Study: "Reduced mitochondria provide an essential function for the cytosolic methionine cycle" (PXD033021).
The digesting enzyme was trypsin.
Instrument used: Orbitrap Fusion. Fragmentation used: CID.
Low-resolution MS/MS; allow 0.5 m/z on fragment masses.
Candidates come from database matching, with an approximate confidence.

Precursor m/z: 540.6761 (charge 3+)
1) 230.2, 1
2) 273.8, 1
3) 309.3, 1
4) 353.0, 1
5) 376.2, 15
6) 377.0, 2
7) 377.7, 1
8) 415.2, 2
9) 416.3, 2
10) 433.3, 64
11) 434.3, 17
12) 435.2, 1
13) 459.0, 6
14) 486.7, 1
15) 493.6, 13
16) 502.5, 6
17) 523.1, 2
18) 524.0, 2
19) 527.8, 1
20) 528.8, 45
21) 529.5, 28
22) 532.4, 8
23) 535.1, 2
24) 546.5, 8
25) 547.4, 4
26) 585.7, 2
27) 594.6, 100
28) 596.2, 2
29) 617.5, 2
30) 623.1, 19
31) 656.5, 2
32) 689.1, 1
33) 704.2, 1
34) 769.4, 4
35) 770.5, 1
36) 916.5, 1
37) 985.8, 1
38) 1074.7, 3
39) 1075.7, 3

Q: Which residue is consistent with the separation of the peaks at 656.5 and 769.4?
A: Difference 112.9, in line with leucine or isoleucine (L/I) (residue mass 113.1).

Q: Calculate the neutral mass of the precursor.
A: 1619.006 Da; that is (m/z − 1.00728) times 3.

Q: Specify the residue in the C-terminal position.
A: Lysine, K.

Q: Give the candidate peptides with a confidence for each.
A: (tmt)-VVLDLFSAIGK(tmt) (99%)

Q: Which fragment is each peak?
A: 376.2 (y1); 433.3 (y2); 434.3 (y2 iso1); 459.0 (b6++); 493.6 (b7-H2O++); 502.5 (b7++); 528.8 (b8-H2O++); 546.5 (y3); 594.6 (b9++); 617.5 (y4); 623.1 (b10++); 656.5 (b4); 769.4 (b5); 770.5 (b5 iso1); 1074.7 (b8)

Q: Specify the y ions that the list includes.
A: y1, y2, y3 and y4.